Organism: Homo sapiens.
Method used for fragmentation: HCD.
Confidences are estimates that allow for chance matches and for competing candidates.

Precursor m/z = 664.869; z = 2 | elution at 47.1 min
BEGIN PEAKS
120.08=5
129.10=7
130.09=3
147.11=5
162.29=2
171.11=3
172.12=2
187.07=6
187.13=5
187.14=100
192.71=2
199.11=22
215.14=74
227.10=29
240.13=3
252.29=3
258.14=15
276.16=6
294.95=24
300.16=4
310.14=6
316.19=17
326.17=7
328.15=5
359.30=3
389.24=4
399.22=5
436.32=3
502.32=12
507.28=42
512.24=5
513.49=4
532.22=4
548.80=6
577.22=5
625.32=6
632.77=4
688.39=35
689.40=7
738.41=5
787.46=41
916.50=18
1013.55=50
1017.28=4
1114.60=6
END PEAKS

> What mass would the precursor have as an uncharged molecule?
It is 1327.723 Da, since (m/z − 1.00728) × 2 gives that value.

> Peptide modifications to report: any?
Modifications to report: none.

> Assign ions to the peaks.
129.10 (y1-H2O+); 130.09 (y1-NH3+); 147.11 (y1+); 171.11 (internal-TP-CO); 187.07 (internal-GE); 187.14 (a2+); 199.11 (internal-TP); 215.14 (b2+); 227.10 (internal-PE); 258.14 (y2-H2O+); 276.16 (y2+); 300.16 (internal-GEL); 310.14 (internal-TPE-H2O); 316.19 (b3+); 326.17 (internal-PEV); 328.15 (internal-TPE); 389.24 (y3+); 399.22 (internal-VGEL); 502.32 (y4+); 507.28 (y9++); 512.24 (internal-PEVGE); 548.80 (y10-H2O++); 625.32 (internal-PEVGEL); 688.39 (y6+); 787.46 (y7+); 916.50 (y8+); 1013.55 (y9+); 1114.60 (y10+)

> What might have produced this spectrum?
TLTPEVGELIEK (confidence 99%)

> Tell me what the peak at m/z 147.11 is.
You are looking at y1+ at m/z 147.11, which corresponds to the last residue (K), charge 1+.

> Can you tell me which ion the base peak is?
At m/z 187.14 the ion is a2+, which denotes the first 2 residues (TL), charge 1+, minus CO.